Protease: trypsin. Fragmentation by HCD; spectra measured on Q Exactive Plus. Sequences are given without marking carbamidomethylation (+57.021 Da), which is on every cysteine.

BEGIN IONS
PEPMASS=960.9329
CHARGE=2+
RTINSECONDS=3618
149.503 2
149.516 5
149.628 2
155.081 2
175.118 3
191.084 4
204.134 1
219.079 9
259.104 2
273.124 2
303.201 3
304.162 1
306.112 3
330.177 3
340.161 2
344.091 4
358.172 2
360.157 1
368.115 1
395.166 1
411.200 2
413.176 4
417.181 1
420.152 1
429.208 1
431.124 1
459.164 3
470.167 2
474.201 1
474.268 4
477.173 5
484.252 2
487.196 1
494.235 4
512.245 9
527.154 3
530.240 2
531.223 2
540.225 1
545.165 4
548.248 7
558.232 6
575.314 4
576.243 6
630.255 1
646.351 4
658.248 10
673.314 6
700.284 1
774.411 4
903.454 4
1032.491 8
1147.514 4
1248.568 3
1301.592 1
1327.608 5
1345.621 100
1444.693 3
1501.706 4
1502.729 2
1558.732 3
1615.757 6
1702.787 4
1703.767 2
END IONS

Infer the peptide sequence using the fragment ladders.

With m/z 960.9329 and charge 2+, the precursor has a neutral mass of 1919.851 Da.

Reading from the C-terminal end, the y series starts at water plus a proton (19.018):
y1 175.118: +156.100 = R
y2 304.162: +129.044 = E
y4 474.268: +170.106 = a mass that would fit A + V, or G + L/I
y5 575.314: +101.046 = T
y6 646.351: +71.037 = A
y7 774.411: +128.060 = Q
y8 903.454: +129.043 = E
y9 1032.491: +129.037 = E
y10 1147.514: +115.023 = D
y11 1248.568: +101.054 = T
y12 1345.621: +97.053 = P
y13 1444.693: +99.072 = V
y14 1501.706: +57.013 = G
y15 1558.732: +57.026 = G
y16 1615.757: +57.025 = G
y17 1702.787: +87.030 = S
From the final y ion to the whole peptide (MH+): 218.07 = a mass that would fit A + M(+15.99), or M + S

Start at 1.007 (a proton) and follow the b series from the N-terminus:
b2 219.079: +218.072 = a mass that would fit A + M(+15.99), or M + S
b3 306.112: +87.033 = S
b 420.152: +114.040 = possibly N, or G + G
b 477.173: +57.021 = G
b 576.243: +99.070 = V

Reading, N- to C-terminus: {218.072}SGGGVPTDEEQAT{170.106}ER (unresolved stretches are given as masses).

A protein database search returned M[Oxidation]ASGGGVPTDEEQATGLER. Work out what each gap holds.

The gap of 218.072 is M[Oxidation]A, calculated 218.073.
The gap of 170.106 is GL, calculated 170.106.
Total: 1919.853 Da calculated, 1919.851 Da from the precursor.

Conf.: firm
Assigned peaks: 155.081 b2-64, 175.118 y1, 191.084 a2, 219.079 b2, 259.104 int(SGGG), 304.162 y2, 306.112 b3, 358.172 int(QATG), 413.176 b6-64, 420.152 b5, 459.164 b6-18, 474.268 y4, 477.173 b6, 512.245 b7-64, 548.248 a7, 558.232 b7-18, 575.314 y5, 576.243 b7, 646.351 y6, 673.314 y12^2, 774.411 y7, 903.454 y8, 1032.491 y9, 1147.514 y10, 1248.568 y11, 1327.608 y12-18, 1345.621 y12, 1444.693 y13, 1501.706 y14, 1558.732 y15, 1615.757 y16, 1702.787 y17